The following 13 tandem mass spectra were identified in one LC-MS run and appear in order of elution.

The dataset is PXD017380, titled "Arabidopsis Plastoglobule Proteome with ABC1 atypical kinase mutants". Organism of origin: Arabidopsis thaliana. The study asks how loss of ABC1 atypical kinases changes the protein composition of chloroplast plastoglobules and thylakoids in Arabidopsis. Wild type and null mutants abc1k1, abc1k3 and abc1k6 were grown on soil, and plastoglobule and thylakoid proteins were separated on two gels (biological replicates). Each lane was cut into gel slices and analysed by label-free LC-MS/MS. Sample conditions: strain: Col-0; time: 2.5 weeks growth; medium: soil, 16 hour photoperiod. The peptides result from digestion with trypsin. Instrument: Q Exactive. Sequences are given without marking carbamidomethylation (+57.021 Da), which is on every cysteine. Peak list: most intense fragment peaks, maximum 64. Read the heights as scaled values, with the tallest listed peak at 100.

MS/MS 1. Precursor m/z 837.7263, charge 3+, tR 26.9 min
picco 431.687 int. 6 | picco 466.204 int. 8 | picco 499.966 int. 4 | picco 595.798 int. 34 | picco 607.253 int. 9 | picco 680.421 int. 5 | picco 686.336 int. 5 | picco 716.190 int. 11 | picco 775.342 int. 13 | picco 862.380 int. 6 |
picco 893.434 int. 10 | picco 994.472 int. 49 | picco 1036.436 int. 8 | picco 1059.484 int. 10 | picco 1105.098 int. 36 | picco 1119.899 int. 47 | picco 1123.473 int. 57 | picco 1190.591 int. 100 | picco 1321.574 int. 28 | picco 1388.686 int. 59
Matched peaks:
* 893.434 = y9
* 994.472 = y10 +T
* 1190.591 = y12 +PV
* 595.798 = y12^2
* 1388.686 = y14 +PT
* 607.253 = b5
* 775.342 = b7 +PA
* 862.380 = b8 +S
* 431.687 = b8^2
* 1036.436 = b10 +SS
* 1123.473 = b11 +S
* 1321.574 = b13 +PT
* 686.336 = y14-NH3^2
* 466.204 = b9-H2O^2
Candidates:
- RM(+15.99)ESSPASSSSPTPVTDSSADSLAK, 0.90

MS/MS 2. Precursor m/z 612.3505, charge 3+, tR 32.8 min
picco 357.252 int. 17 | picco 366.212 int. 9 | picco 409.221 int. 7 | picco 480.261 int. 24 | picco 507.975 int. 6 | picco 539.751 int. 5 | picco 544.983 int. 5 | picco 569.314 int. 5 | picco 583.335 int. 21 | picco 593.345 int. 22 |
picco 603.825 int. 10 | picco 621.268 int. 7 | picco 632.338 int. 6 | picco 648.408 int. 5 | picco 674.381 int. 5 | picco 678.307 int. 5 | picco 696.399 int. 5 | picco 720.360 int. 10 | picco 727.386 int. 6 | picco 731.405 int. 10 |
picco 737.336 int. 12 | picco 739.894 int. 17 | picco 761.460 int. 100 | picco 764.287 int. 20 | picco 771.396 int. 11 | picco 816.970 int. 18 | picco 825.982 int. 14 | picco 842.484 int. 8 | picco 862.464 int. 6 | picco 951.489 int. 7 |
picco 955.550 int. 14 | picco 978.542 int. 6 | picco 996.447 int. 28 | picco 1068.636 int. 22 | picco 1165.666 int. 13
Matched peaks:
* 357.252 = y3 +PIK
* 842.484 = y7
* 955.550 = y8 +L
* 1068.636 = y9 +I
* 648.408 = y11^2 +VK
* 761.460 = y13^2 +PE
* 507.975 = y13^3
* 825.982 = y14^2 +E
* 739.894 = b13^2
* 816.970 = y14-H2O^2
* 862.464 = b8-H2O
Candidates:
- SPEPEVKILVDRDPIK, 0.90
Source protein: Photosystem I P700 chlorophyll a apoprotein A1 (psaA, P56766)

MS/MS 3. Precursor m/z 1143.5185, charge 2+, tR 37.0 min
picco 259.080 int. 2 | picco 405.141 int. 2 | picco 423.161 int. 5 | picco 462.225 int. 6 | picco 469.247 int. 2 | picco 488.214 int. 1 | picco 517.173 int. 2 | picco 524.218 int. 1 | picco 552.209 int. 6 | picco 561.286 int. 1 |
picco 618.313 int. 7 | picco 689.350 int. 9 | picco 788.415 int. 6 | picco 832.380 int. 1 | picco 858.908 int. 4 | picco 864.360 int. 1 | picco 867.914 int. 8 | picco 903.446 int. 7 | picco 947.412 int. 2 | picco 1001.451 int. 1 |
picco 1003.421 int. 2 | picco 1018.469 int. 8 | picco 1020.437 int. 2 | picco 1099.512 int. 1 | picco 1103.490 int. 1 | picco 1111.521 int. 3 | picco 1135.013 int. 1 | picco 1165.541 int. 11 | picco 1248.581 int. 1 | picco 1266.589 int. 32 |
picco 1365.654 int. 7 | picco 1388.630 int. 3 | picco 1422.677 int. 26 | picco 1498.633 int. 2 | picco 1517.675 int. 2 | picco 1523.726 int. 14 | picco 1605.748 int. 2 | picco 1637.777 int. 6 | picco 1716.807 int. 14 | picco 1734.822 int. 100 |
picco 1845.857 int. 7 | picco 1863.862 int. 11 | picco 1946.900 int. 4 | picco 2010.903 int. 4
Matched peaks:
* 462.225 = y4
* 561.286 = y5 +V
* 618.313 = y6 +G
* 689.350 = y7 +A
* 788.415 = y8 +V
* 903.446 = y9 +D
* 1018.469 = y10 +D
* 1165.541 = y11 +F
* 1266.589 = y12 +T
* 1365.654 = y13 +V
* 1422.677 = y14 +G
* 1523.726 = y15 +T
* 1637.777 = y16 +N
* 1734.822 = y17 +P
* 867.914 = y17^2
* 1863.862 = y18 +E
* 2010.903 = y19 +M(+15.99)
* 552.209 = b4
* 864.360 = b7 +PNT
* 1498.633 = b13
* 1001.451 = y10-NH3
* 1248.581 = y12-H2O
* 1716.807 = y17-H2O
* 858.908 = y17-H2O^2
* 1845.857 = y18-H2O
* 1946.900 = y19-CH4SO
* 488.214 = b4-CH4SO
* 1003.421 = b9-NH3
* 1103.490 = b10-H2O
* 524.218 = a4
* 1111.521 = precursor-CH4SO^2
* 1135.013 = precursor-NH3^2
Candidates:
- FQM(+15.99)EPNTGVTFDDVAGVDEAK, 0.99

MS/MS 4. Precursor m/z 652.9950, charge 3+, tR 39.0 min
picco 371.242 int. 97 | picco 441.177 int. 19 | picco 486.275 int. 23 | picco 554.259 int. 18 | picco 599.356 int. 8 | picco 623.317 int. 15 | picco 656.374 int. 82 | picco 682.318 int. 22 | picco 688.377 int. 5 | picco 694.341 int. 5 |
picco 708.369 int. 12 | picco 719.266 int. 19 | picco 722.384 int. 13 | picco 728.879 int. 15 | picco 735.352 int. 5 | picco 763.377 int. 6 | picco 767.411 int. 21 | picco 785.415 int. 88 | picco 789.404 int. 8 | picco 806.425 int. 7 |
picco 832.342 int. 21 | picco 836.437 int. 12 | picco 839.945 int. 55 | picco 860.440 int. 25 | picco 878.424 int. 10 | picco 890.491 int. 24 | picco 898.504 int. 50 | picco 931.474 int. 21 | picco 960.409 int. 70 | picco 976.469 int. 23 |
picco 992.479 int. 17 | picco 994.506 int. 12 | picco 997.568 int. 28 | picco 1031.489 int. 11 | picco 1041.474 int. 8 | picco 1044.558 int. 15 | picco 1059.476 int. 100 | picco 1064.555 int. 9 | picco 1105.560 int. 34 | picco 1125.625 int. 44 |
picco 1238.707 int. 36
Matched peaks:
* 371.242 = y3 +PVR
* 486.275 = y4 +D
* 599.356 = y5 +L
* 656.374 = y6 +G
* 785.415 = y7 +E
* 898.504 = y8 +L
* 997.568 = y9 +V
* 1125.625 = y10 +Q
* 1238.707 = y11 +I
* 839.945 = y15^2
* 719.266 = b6
* 832.342 = b7 +I
* 960.409 = b8 +Q
* 1059.476 = b9 +V
* 767.411 = y7-H2O
* 1041.474 = b9-H2O
* 1031.489 = a9
* 441.177 = internal SSEH
Candidates:
- DYSSEHIQVLEGLDPVR, 0.99

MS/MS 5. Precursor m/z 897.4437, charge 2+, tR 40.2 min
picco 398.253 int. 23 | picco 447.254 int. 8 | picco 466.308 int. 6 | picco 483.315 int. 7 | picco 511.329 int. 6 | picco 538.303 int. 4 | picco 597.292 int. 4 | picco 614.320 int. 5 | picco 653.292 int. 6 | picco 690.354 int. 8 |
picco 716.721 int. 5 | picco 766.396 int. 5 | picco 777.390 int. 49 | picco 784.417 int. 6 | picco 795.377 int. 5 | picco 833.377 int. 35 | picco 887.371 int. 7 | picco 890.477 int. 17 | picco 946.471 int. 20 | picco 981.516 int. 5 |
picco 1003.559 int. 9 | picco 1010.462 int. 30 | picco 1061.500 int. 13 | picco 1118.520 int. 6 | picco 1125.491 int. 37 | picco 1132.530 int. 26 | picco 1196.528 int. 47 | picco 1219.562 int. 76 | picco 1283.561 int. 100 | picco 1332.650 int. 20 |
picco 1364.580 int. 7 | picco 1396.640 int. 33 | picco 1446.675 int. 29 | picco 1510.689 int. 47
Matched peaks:
* 653.292 = y5
* 1010.462 = y8 +LPM(+15.99)
* 1125.491 = y9 +D
* 1196.528 = y10 +A
* 1283.561 = y11 +S
* 1396.640 = y12 +L
* 1510.689 = y13 +N
* 511.329 = b5
* 784.417 = b8 +SAD
* 833.377 = y7-CH4SO
* 946.471 = y8-CH4SO
* 1132.530 = y10-CH4SO
* 1219.562 = y11-CH4SO
* 1332.650 = y12-CH4SO
Candidates:
- VAINLSADLPM(+15.99)SFEDR, 0.90

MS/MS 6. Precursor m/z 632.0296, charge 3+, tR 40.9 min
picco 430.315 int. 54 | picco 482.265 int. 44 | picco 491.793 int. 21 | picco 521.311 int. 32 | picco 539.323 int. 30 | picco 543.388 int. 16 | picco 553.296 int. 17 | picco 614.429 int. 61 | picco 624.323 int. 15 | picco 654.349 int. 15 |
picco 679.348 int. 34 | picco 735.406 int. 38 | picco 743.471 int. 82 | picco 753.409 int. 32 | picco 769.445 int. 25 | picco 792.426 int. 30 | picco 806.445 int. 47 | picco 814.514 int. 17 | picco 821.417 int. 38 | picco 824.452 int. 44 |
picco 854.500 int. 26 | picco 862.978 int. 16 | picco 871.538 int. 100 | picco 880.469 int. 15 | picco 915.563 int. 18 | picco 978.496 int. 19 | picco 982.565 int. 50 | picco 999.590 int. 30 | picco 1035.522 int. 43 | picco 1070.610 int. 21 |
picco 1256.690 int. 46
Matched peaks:
* 543.388 = y5
* 614.429 = y6 +A
* 743.471 = y7 +E
* 871.538 = y8 +Q
* 999.590 = y9 +Q
* 1070.610 = y10 +A
* 1256.690 = y12 +DA
* 539.323 = b6
* 753.409 = b8 +VD
* 824.452 = b9 +A
* 854.500 = y8-NH3
* 982.565 = y9-NH3
* 491.793 = y9-NH3^2
* 521.311 = b6-H2O
* 735.406 = b8-H2O
* 806.445 = b9-H2O
* 482.265 = internal PVAVD
Candidates:
- VATPVAVDAAQQEAIAVLK, 0.99

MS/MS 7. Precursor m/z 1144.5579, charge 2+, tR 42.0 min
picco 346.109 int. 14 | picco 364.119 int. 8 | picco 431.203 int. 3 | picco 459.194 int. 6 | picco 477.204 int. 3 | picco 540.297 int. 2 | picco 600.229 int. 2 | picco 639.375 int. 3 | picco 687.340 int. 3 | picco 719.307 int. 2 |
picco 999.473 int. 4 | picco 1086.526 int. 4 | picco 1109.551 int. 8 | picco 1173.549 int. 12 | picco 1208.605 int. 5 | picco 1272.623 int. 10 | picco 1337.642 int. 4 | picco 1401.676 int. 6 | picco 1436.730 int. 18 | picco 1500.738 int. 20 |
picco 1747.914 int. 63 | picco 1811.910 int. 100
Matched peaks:
* 999.473 = y8
* 1086.526 = y9 +S
* 1173.549 = y10 +S
* 1272.623 = y11 +V
* 1401.676 = y12 +E
* 1500.738 = y13 +V
* 1811.910 = y16 +PTI
* 364.119 = b3 +M(+15.99)ES
* 477.204 = b4 +I
* 1109.551 = y10-CH4SO
* 1436.730 = y13-CH4SO
* 1747.914 = y16-CH4SO
* 346.109 = b3-H2O
* 459.194 = b4-H2O
* 639.375 = internal PTIVEV
Candidates:
- M(+15.99)ESIPTIVEVSSSNM(+15.99)YDLLK, 0.90

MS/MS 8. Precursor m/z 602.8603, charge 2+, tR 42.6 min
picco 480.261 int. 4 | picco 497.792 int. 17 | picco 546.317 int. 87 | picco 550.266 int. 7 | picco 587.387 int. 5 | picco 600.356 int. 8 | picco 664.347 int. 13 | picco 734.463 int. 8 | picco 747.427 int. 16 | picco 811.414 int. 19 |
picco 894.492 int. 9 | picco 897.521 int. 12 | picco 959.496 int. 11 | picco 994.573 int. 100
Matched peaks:
* 587.387 = y5
* 734.463 = y6 +F
* 897.521 = y7 +Y
* 994.573 = y8 +P
* 497.792 = y8^2
* 546.317 = y9^2 +P
Candidates:
- IPPYFSLVIR, 0.99

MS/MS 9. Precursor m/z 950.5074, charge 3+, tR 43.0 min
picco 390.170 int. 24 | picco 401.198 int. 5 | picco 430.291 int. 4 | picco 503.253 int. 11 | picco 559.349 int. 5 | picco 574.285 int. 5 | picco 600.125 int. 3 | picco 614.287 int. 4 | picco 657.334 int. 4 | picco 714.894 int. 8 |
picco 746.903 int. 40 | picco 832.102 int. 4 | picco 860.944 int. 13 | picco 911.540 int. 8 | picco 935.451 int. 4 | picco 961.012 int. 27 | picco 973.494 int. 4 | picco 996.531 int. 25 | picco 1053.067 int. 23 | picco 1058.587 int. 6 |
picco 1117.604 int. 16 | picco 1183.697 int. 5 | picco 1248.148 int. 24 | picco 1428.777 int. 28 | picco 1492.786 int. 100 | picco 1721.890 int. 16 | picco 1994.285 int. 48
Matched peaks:
* 559.349 = y5
* 911.540 = y9
* 1058.587 = y10 +M(+15.99)
* 1492.786 = y14
* 746.903 = y14^2
* 860.944 = y16^2 +EV
* 961.012 = y18^2 +TV
* 996.531 = y19^2 +A
* 1053.067 = y20^2 +I
* 1117.604 = y21^2 +E
* 832.102 = y23^3 +PY
* 714.894 = y14-CH4SO^2
* 390.170 = internal EPY
* 503.253 = internal LEPY
* 574.285 = internal PYEIA
Candidates:
- LLEPYEIATVEVPEAHM(+15.99)GPVVELLGK, 0.90

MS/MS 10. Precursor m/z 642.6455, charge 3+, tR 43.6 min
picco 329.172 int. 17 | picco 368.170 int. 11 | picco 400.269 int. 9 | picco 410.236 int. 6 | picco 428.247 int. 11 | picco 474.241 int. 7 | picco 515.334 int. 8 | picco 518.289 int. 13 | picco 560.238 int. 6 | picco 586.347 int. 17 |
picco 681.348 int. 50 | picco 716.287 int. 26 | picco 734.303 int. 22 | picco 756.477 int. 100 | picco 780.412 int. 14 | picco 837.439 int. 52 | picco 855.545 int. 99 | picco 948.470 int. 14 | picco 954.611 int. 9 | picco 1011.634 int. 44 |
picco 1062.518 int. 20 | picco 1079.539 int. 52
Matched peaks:
* 518.289 = y4
* 681.348 = y5 +Y
* 780.412 = y6 +V
* 837.439 = y7 +G
* 1079.539 = y9 +NQ
* 734.303 = b6
* 948.470 = y8-NH3
* 474.241 = y8-H2O^2
* 1062.518 = y9-NH3
* 716.287 = b6-H2O
Candidates:
- EDVENFINQGVYEIEK, 0.90
Source protein: Serine protease SPPA, chloroplastic (SPPA, Q9C9C0)

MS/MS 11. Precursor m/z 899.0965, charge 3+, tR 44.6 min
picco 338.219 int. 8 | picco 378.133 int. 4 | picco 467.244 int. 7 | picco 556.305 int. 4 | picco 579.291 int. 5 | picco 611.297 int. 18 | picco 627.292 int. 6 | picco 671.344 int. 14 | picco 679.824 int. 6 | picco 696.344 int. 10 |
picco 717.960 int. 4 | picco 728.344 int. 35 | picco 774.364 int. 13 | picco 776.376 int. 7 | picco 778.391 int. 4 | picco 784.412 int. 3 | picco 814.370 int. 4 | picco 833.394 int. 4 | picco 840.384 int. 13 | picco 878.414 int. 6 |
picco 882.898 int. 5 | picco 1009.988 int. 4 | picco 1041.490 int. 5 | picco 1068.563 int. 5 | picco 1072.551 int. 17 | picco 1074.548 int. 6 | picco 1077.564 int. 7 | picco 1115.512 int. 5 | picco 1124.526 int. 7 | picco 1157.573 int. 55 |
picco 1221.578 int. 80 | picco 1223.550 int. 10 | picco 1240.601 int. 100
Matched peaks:
* 840.384 = y7
* 1124.526 = y10 +GNI
* 1221.578 = y11 +P
* 611.297 = y11^2
* 679.824 = y12^2 +H
* 728.344 = y13^2 +P
* 814.370 = y15^2 +GD
* 882.898 = y16^2 +H
* 1041.490 = y19^2 +GLF
* 467.244 = b4
* 671.344 = b6 +FG
* 784.412 = b7 +L
* 1068.563 = b9 +FH
* 1240.601 = b11 +GD
* 776.376 = y7-CH4SO
* 1157.573 = y11-CH4SO
* 579.291 = y11-CH4SO^2
* 696.344 = y13-CH4SO^2
* 1223.550 = b11-NH3
Candidates:
- (-17.03)-QLLEFGLFHGDPHPGNIFAM(+15.99)QDGR, 0.90

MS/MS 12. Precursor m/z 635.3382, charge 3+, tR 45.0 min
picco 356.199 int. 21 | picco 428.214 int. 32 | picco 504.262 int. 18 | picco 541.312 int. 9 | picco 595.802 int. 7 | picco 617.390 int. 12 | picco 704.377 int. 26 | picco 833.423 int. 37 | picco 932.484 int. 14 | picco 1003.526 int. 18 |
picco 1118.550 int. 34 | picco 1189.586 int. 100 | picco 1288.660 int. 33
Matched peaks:
* 541.312 = y5
* 704.377 = y6 +Y
* 833.423 = y7 +E
* 932.484 = y8 +V
* 1003.526 = y9 +A
* 1118.550 = y10 +D
* 1189.586 = y11 +A
* 1288.660 = y12 +V
Candidates:
- FIGLNAVADAVEYLHSGK, 0.90

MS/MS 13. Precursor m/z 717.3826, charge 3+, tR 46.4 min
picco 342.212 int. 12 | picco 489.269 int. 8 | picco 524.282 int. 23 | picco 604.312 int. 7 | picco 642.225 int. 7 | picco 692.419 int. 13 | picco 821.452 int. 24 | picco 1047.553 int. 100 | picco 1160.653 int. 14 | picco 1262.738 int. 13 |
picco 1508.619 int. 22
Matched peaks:
* 692.419 = y6
* 821.452 = y7 +E
* 1047.553 = y9 +PE
* 524.282 = y9^2
* 1160.653 = y10 +L
* 489.269 = b4
Candidates:
- VIEFPVASM(+15.99)LPEEAFSVIR, 0.90